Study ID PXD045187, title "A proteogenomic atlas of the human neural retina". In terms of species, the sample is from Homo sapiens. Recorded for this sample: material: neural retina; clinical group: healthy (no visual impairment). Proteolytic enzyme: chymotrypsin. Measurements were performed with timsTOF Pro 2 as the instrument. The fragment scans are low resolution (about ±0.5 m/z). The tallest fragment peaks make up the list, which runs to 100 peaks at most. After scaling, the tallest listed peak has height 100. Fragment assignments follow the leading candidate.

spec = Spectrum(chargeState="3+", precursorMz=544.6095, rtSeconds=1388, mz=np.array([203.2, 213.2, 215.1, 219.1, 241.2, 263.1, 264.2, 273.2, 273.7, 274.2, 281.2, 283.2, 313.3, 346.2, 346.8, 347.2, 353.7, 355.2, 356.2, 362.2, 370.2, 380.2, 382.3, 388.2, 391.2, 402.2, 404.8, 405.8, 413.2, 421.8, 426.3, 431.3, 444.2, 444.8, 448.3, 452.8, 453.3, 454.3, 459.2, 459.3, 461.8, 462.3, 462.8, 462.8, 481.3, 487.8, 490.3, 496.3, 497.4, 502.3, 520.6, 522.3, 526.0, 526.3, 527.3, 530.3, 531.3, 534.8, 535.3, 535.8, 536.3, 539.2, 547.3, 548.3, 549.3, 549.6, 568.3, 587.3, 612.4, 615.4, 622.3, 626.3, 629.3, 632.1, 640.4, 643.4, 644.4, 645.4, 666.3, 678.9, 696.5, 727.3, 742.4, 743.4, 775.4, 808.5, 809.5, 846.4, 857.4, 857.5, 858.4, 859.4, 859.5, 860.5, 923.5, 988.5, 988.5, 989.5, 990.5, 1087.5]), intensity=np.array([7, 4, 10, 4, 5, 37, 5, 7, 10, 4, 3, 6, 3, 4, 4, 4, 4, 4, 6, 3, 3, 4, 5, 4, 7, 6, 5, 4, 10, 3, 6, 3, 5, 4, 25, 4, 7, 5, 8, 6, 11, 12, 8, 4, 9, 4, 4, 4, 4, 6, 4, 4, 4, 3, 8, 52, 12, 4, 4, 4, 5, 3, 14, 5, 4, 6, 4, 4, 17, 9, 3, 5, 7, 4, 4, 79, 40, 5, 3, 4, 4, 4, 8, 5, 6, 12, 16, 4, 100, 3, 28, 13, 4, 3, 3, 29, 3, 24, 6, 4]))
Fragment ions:
263.1	y2
273.2	b3
370.2	b4-H2O
388.2	b4
391.2	y3
448.3	y4
459.2	b5
527.3	y5-H2O
530.3	b6
531.3	b6 isotope
587.3	y11 2+
612.4	b13-H2O 2+
615.4	a7
643.4	b7
644.4	y6
645.4	y6 isotope
742.4	b8
775.4	y7
857.4	b9
988.5	b10
1087.5	b11
Match: KSGDAAIVDMVPGKPM(+15.99), probability 0.98
Mods: oxidation on M16 | Chemical formula: C69H118N18O23S2 | Theoretical neutral mass: 1630.8059 Da | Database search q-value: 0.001 | Termini: one end was not made by the enzyme | Residues the ladder does not order: K1-G3, P15-M16